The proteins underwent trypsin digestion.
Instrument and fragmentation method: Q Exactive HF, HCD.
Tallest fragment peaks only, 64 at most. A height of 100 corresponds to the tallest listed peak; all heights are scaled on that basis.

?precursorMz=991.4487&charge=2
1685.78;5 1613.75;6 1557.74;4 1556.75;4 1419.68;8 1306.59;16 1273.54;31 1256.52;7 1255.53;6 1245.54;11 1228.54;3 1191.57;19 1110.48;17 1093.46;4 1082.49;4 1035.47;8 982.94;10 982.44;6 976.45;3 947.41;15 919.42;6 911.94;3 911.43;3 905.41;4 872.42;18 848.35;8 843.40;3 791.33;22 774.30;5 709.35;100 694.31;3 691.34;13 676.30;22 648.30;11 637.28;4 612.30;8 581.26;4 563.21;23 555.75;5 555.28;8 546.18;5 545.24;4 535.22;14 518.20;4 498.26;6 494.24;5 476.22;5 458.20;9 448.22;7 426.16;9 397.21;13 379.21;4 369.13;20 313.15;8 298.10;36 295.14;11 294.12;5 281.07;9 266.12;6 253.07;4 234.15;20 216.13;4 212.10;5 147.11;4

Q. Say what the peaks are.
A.
m/z 147.11: y1 +K
m/z 234.15: y2 +S
m/z 397.21: y3 +Y
m/z 498.26: y4 +T
m/z 555.28: y5 +G
m/z 612.30: y6 +G
m/z 709.35: y7 +P
m/z 872.42: y8 +Y
m/z 1035.47: y9 +Y
m/z 1191.57: y11 +GV
m/z 1306.59: y12 +N[+0.9840]
m/z 1419.68: y13 +L
m/z 1556.75: y14 +H
m/z 1613.75: y15 +G
m/z 911.43: y17(2+) +HA
m/z 298.10: b2 +C[+57.0215]H
m/z 369.13: b3 +A
m/z 426.16: b4 +G
m/z 563.21: b5 +H
m/z 676.30: b6 +L
m/z 791.33: b7 +N[+0.9840]
m/z 848.35: b8 +G
m/z 947.41: b9 +V
m/z 1110.48: b10 +Y
m/z 555.75: b10(2+)
m/z 1273.54: b11 +Y
m/z 637.28: b11(2+)
m/z 216.13: y2-H2O
m/z 691.34: y7-H2O
m/z 774.30: b7-NH3
m/z 1093.46: b10-NH3
m/z 1255.53: b11-H2O
m/z 1256.52: b11-NH3
m/z 535.22: a5
m/z 648.30: a6
m/z 919.42: a9
m/z 1082.49: a10
m/z 1245.54: a11
m/z 982.44: p-H2O(2+)
m/z 982.94: p-NH3(2+)
m/z 212.10: int(PGG)
m/z 266.12: int(HAG)
m/z 313.15: int(PGGT)
m/z 379.21: int(AGHL)
m/z 476.22: int(PGGTY)

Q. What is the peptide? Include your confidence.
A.
1) C[+57.0215]HAGHLN[+0.9840]GVYYPGGTYSK - 99%

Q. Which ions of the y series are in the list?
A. y1, y2, y3, y4, y5, y6, y7, y8, y9, y11, y12, y13, y14, y15 and y17.

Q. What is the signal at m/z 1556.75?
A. m/z 1556.75: y14, the last 14 residues (HLNGVYYPGGTYSK), charge 1+.

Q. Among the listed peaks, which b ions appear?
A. b2, b3, b4, b5, b6, b7, b8, b9, b10 and b11.

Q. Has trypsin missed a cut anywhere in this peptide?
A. No.